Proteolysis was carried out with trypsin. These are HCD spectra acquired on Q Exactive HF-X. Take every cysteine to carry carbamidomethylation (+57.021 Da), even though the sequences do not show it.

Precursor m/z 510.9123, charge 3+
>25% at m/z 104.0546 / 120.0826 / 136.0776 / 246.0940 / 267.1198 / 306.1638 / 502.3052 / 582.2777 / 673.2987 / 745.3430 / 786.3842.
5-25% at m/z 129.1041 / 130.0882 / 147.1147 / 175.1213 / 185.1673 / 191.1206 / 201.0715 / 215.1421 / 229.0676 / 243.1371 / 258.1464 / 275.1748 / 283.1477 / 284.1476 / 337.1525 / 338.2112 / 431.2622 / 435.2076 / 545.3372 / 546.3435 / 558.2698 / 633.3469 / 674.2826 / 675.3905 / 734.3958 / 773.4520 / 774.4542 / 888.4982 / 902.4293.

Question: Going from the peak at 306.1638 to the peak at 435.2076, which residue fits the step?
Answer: The interval measures 129.0438 and matches glutamate (E), residue mass 129.0426.

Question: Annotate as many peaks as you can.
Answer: 175.12: y1 +R | 306.16: y2 +M | 435.21: y3 +E | 582.28: y4 +F | 745.34: y5 +Y | 558.27: b5 | 673.30: b6 +D | 337.15: b6^2 | 786.38: b7 +L | 104.05: imm M | 120.08: imm F | 136.08: imm Y

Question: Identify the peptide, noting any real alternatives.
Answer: TREGNDLYFEMR [0.99]

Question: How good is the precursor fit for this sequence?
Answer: We calculate m/z 510.9050, so the error is +14.2 ppm.

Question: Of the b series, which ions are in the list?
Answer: b5, b6 and b7.